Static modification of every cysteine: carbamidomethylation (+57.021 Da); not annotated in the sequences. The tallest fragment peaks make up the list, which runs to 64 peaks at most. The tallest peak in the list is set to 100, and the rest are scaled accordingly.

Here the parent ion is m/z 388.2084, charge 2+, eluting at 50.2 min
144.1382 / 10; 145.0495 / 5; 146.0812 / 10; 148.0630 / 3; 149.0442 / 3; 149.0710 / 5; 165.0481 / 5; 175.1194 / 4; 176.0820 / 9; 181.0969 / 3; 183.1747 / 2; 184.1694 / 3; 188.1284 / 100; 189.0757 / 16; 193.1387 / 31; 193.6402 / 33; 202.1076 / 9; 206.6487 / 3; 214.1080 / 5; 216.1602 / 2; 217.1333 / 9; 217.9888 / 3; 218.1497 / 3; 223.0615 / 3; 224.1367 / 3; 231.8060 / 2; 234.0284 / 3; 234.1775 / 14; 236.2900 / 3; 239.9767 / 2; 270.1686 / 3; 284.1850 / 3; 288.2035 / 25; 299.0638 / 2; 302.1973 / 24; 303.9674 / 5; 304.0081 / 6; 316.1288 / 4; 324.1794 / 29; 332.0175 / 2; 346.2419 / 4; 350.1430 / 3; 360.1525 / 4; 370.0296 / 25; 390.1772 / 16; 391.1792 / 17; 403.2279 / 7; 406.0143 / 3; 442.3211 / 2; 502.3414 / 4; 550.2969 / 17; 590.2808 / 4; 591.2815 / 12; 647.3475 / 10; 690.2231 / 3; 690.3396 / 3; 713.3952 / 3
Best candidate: GAPFDLR
Conf.: 98%
Alternatives: -
Elemental formula: C35H54N10O10
Precursor mass error: -0.2 ppm
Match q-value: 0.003
Taxon: Danio rerio
Neutral mass: 774.402 Da
Order taken from the database: G1-A2
Marked peaks: {"175.1194": "y1", "288.2035": "y2", "324.1794": "y5++", "403.2279": "y3", "550.2969": "y4", "647.3475": "y5"}

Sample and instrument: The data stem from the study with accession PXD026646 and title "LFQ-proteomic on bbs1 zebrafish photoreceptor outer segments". Sampled organism(s): Danio rerio. Sample details: material: photoreceptor outer segments (retina); genotype: wild type sibling; time: adult, 5 months; extract: sucrose gradient enriched outer segments. Enzymatic digestion was performed using trypsin. Precursors were fragmented using HCD; instrument: Q Exactive HF.